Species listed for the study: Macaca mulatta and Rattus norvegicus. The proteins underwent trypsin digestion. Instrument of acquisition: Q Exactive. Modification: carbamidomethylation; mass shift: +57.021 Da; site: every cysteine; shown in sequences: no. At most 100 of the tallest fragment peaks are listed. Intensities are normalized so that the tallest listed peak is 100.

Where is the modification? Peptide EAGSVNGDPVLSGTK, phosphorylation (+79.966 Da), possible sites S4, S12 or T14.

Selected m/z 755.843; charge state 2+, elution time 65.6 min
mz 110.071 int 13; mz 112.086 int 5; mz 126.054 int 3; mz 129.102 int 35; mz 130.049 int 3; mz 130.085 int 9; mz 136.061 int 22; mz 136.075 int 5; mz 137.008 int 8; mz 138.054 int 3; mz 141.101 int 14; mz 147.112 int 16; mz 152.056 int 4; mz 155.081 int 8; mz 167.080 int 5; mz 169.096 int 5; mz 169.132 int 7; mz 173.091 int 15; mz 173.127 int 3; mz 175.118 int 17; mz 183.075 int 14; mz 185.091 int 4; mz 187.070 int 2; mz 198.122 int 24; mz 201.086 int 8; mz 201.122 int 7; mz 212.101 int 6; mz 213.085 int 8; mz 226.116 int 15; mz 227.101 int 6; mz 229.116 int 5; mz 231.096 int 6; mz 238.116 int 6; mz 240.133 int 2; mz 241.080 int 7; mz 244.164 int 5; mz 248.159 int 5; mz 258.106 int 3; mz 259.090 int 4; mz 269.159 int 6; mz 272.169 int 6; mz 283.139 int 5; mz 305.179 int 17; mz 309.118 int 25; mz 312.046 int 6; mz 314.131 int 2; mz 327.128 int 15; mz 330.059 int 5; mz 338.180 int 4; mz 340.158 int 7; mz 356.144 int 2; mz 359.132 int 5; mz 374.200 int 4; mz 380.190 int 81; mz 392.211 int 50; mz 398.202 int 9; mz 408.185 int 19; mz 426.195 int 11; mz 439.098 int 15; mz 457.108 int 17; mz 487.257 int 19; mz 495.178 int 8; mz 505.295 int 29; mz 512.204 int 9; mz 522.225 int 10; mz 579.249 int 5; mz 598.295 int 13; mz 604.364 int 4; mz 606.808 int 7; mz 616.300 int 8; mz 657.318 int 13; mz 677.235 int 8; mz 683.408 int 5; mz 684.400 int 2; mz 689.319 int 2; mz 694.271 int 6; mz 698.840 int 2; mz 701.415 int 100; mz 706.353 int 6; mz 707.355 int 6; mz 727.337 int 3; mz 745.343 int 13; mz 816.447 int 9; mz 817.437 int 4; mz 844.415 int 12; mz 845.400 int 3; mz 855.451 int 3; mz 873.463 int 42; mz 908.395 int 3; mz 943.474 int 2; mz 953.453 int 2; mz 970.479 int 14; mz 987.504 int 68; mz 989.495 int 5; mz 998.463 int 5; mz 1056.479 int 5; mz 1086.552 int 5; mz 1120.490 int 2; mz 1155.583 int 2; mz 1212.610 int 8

y4 at 392.211, y7 at 701.415 and y10 at 987.504: consistent with S4, not with S12. The signal assigned to y4 at 392.211, y7 at 701.415 and y10 at 987.504 is compatible with S4 and not with T14. The modification is located at S4, i.e. EAGS[Phospho]VNGDPVLSGTK.

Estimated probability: 99%
Assigned peaks:
ion	m/z
y1	147.112
y2	248.159
y3	305.179
y4	392.211
y5	505.295
y6	604.364
y7	701.415
y8	816.447
y9	873.463
y10	987.504
b2	201.086
b3	258.106
y1-H2O	129.102
y1-NH3	130.085
y4-H2O	374.200
y7-H2O	683.408
y9-H2O	855.451
y10-NH3	970.479
y12-H3PO4	1155.583
y13-H3PO4	1212.610
y13-H3PO4 2+	606.808
b2-H2O	183.075
b4-H3PO4	327.128
b5-H3PO4	426.195
a2	173.091
internal LS-CO	173.127
internal DP-CO	185.091
internal LS	201.122
internal DP	213.085